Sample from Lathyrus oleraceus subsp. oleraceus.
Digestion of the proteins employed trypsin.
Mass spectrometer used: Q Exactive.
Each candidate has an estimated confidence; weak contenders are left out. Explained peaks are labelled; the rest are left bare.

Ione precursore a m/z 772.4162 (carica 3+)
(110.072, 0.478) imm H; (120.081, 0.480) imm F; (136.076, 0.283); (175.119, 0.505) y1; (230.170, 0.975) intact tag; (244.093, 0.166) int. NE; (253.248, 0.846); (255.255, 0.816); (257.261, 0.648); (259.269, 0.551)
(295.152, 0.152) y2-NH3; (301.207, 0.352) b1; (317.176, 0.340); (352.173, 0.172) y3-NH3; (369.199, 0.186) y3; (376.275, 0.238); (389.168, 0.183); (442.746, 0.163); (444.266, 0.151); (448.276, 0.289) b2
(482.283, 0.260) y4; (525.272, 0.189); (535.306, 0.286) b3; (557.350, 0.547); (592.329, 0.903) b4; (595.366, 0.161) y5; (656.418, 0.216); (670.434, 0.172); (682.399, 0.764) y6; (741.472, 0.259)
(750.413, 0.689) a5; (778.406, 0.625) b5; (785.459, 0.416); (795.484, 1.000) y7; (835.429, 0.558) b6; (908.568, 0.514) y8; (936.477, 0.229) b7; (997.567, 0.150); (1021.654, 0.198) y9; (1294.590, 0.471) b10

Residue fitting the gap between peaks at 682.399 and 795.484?
The gap equals 113.085 and corresponds to leucine or isoleucine (L/I), which has a residue mass of 113.084.

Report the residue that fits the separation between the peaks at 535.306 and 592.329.
The step is 57.023; glycine (G) has residue mass 57.021 and matches it.

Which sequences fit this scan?
[+229.1629]-AFSGWGTNEDLIISILGHR [0.99]

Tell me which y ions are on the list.
y1, y3, y4, y5, y6, y7, y8 and y9.

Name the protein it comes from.
Annexin (KIW84_022274, A0A9D4YC37, Pisum sativum), residues 23 to 41.

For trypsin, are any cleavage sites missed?
No missed sites.

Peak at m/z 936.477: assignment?
m/z 936.477 is due to b7, that is, the first 7 residues (AFSGWGT), charge 1+.